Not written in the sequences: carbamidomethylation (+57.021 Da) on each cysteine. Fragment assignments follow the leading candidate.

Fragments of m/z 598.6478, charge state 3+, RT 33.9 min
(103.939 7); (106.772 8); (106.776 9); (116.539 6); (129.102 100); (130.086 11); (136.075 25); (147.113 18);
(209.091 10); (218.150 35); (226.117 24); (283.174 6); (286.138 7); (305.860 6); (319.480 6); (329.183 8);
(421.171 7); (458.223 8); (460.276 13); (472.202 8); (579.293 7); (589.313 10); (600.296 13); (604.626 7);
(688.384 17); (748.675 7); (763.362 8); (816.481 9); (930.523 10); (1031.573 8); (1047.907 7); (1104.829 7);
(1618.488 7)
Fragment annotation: {"y1": 147.113, "y2": 218.150, "y4": 460.276, "y5": 589.313, "y6": 688.384, "y7": 816.481, "y8": 930.523, "y9": 1031.573, "b4": 458.223, "b6": 600.296, "b7": 763.362, "y1-H2O": 129.102, "y1-NH3": 130.086, "y3-H2O": 329.183, "b2-H2O": 226.117, "int(VDA)": 286.138, "int(DAAY)": 421.171, "immonium Y": 136.075}
Top hit: KDVDAAYTNKVELEAK
ID confidence: confident, 99%
Modifications: none | Molecular formula: C78H128N20O28 | Precursor error: +0.5 ppm | Explained intensity: 76% | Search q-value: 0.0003

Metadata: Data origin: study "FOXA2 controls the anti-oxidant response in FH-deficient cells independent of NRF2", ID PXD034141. organism=Mus musculus. Experimental condition: strain: Fh1-/- clone 1 cell line; material: cells; genotype: Fh1 knockout; time: 48 hours culture; extract: RIME immunoprecipitation, on-bead tryptic digest. Digest: trypsin. Instrument = Q Exactive HF; fragmentation = HCD.